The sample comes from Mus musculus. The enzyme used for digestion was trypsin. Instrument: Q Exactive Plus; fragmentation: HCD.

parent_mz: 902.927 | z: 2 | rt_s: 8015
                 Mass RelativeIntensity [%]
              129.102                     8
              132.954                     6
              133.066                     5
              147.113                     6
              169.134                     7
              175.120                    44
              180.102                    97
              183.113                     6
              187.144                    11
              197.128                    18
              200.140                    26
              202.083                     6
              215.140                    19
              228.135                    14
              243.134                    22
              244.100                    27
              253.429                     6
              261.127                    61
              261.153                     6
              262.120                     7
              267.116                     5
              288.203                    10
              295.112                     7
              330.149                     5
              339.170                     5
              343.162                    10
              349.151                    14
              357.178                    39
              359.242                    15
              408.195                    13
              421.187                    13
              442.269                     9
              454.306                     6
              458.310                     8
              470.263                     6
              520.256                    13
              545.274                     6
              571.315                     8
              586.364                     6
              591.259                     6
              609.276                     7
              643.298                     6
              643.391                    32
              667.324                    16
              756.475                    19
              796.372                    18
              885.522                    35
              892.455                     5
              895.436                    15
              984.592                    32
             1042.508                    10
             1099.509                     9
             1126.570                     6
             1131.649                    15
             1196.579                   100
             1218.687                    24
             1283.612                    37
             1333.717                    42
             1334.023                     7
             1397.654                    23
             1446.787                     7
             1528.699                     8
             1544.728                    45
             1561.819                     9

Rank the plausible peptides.
LM(+15.99)FNSPGFVEFVMDR - very strong, 99%

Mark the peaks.
- 175.12: y1
- 197.13: b2-64
- 261.13: b2
- 349.15: int(FNS)
- 408.20: b3
- 421.19: y3
- 520.26: y4
- 545.27: b5-64
- 591.26: b5-18
- 609.28: b5
- 667.32: y5
- 796.37: y6
- 895.44: y7
- 1042.51: y8
- 1196.58: y10
- 1283.61: y11
- 1397.65: y12
- 1544.73: y13
Likely also present: LENIDSFVELGQVALR, 2+, precursor 901.99. Ions: b2 243.13, y2 288.20, b3 357.18, y3 359.24, y4 458.31, b4 470.26, y5 586.36, y6 643.39, y7 756.48, y8 885.52, y9 984.59, y10 1131.65, y11 1218.69, y12 1333.72